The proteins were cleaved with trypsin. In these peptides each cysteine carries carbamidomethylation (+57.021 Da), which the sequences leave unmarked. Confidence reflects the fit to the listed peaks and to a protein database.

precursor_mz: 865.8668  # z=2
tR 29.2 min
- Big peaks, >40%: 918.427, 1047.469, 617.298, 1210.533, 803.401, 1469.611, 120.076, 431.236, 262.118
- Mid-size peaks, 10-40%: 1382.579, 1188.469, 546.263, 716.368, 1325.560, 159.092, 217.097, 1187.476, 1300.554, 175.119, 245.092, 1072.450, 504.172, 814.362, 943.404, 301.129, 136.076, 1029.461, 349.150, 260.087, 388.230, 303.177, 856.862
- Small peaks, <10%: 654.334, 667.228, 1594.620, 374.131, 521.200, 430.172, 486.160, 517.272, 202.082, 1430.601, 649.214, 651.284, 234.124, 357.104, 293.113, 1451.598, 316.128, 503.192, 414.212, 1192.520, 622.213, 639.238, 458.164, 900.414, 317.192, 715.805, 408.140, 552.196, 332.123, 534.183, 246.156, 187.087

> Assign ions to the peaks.
175.12 y1, 303.18 y2, 431.24 y3, 546.26 y4, 617.30 y5, 716.37 y6, 803.40 y7, 918.43 y8, 1047.47 y9, 1210.53 y10, 1325.56 y11, 1382.58 y12, 1469.61 y13, 262.12 b2, 349.15 b3, 521.20 b5, 414.21 y3-17, 900.41 y8-18, 1029.46 y9-18, 1192.52 y10-18, 1451.60 y13-18, 245.09 b2-17, 332.12 b3-17, 503.19 b5-18, 504.17 b5-17, 234.12 a2, 856.86 p-18^2, 202.08 int NS, 260.09 int SGD, 293.11 int YE, 374.13 int NSGD, 408.14 int DYE, 136.08 imm. Y

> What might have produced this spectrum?
1) FNSGDYEN(+0.98)SVADQQR (99%)

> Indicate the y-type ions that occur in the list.
y1, y2, y3, y4, y5, y6, y7, y8, y9, y10, y11, y12 and y13.

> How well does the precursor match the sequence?
Compared with the calculated m/z (865.8663), the error amounts to +0.6 ppm.

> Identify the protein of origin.
Alpha-1,4 glucan phosphorylase (SMACR_09126, A0A8S8ZGG3), residues 315 to 329.

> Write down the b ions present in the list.
b2, b3 and b5.